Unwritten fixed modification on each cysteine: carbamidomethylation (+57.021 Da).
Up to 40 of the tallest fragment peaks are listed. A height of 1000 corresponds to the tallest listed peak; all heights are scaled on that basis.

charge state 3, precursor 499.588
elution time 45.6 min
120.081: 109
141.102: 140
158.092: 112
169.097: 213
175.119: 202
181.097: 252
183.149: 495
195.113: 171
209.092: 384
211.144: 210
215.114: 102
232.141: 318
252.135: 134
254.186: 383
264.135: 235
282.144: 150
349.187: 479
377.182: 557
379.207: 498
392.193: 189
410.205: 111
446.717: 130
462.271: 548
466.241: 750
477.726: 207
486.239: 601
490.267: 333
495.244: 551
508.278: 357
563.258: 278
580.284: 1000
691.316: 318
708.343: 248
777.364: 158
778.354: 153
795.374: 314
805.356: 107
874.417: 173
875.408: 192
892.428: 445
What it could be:
1) EPAPLPPSQNSFGR (99%)
Monoisotopic mass: 1495.7419 Da; Explained intensity: 81%; Bond coverage: 9 of 13; From protein: Break repair meiotic recombinase recruitment factor 1 (BRME1, Q0VDD7); Species: Homo sapiens; Measured neutral mass: 1495.742 Da
Interpreted peaks:
imm F	120.081
PA-28 internal	141.102
y1-17	158.092
PA internal	169.097
y1	175.119
PL-28 internal	183.149
PP internal	195.113
b2-18	209.092
PL internal	211.144
y2-17	215.114
y2	232.141
PPS-18 internal	264.135
PPS internal	282.144
b4-18	377.182
y3	379.207
PPSQ internal	410.205
y8(2+)	446.717
y4	466.241
y9-18(2+)	486.239
b5-18	490.267
y9(2+)	495.244
b5	508.278
y5-17	563.258
y5	580.284
y6-17	691.316
y6	708.343
y7-18	777.364
y7-17	778.354
y7	795.374
y8-18	874.417
y8-17	875.408
y8	892.428

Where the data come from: Sample organism: Homo sapiens. The proteins underwent trypsin digestion. The fragmentation method was HCD.